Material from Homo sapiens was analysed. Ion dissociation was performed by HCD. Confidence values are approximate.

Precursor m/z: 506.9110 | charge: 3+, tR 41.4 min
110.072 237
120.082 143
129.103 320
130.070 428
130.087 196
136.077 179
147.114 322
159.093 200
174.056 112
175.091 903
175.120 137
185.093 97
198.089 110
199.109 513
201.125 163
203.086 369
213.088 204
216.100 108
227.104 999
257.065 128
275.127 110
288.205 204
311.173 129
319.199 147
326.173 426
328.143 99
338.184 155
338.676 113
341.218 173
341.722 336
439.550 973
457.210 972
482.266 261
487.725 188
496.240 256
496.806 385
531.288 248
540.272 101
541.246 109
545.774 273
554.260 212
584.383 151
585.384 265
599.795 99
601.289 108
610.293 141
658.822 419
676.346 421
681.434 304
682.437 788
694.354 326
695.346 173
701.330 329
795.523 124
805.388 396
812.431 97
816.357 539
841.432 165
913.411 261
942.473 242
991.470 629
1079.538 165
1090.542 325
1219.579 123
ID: MAPEVWEGHYTAK - very strong, 99%
PTMs: none; Explained intensity: 44%; Neutral mass: 1517.711 Da; Residues the ladder does not order: M1-A2, G8-H9, T11-A12
Ion assignments:
110.072 237 Imm-H
120.082 143 ?
129.103 320 y1-H2O
130.070 428 ?
130.087 196 y1-NH3
136.077 179 Imm-Y
147.114 322 y1
159.093 200 Imm-W
174.056 112 ?
175.091 903 a2
175.120 137 ?
185.093 97 ?
198.089 110 ?
199.109 513 ?
201.125 163 y2-NH3
203.086 369 b2
213.088 204 ?
216.100 108 ?
227.104 999 ?
257.065 128 ?
275.127 110 ?
288.205 204 ?
311.173 129 ?
319.199 147 y3
326.173 426 internal-PEV
328.143 99 ?
338.184 155 ?
338.676 113 y6++
341.218 173 ?
341.722 336 ?
439.550 973 y11+++
457.210 972 ?
482.266 261 y4
487.725 188 y8-NH3++
496.240 256 y8++
496.806 385 ?
531.288 248 ?
540.272 101 ?
541.246 109 ?
545.774 273 y9++
554.260 212 ?
584.383 151 ?
585.384 265 ?
599.795 99 ?
601.289 108 y10-H2O++
610.293 141 y10++
658.822 419 y11++
676.346 421 y6
681.434 304 ?
682.437 788 ?
694.354 326 ?
695.346 173 ?
701.330 329 ?
795.523 124 ?
805.388 396 y7
812.431 97 ?
816.357 539 ?
841.432 165 ?
913.411 261 ?
942.473 242 ?
991.470 629 y8
1079.538 165 ?
1090.542 325 y9
1219.579 123 y10